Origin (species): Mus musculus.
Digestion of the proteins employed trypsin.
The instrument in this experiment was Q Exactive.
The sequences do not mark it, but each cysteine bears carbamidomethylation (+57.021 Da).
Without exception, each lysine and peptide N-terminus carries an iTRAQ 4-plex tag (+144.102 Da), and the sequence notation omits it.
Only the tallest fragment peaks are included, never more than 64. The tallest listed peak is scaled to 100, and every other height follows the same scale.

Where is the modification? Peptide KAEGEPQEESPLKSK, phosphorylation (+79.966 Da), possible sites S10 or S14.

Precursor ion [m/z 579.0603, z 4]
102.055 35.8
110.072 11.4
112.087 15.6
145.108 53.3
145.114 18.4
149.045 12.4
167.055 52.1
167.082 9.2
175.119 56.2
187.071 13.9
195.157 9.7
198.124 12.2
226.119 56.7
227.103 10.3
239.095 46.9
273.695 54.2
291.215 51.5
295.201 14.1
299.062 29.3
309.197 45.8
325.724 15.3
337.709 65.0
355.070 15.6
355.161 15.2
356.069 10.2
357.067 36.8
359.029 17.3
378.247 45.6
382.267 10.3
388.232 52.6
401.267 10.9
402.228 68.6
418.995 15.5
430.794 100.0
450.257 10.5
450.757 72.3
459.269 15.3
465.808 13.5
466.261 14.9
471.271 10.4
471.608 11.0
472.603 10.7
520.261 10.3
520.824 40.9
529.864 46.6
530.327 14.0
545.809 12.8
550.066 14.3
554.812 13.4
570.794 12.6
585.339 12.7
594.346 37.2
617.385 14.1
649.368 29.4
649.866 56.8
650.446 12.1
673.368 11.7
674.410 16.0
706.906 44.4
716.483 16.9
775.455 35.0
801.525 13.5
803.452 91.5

On the basis of y3++ at 325.724, y2 at 378.247 and y5++ at 430.794, the site that fits is S10, not S14. The modification is placed on S10, which gives KAEGEPQEES[Phospho]PLKSK.

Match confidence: 0.99
Marked peaks: 102.055 is immonium E, 291.215 is y1, 309.197 is b3++, 325.724 is y3++, 337.709 is b4++, 355.161 is internal EPQ, 378.247 is y2, 382.267 is y4++, 402.228 is b5++, 430.794 is y5++, 450.757 is b6++, 570.794 is b8-NH3++, 594.346 is y8-H3PO4++, 617.385 is b3, 650.446 is y3, 674.410 is b4, 706.906 is y10-H3PO4++, 775.455 is a5, 803.452 is b5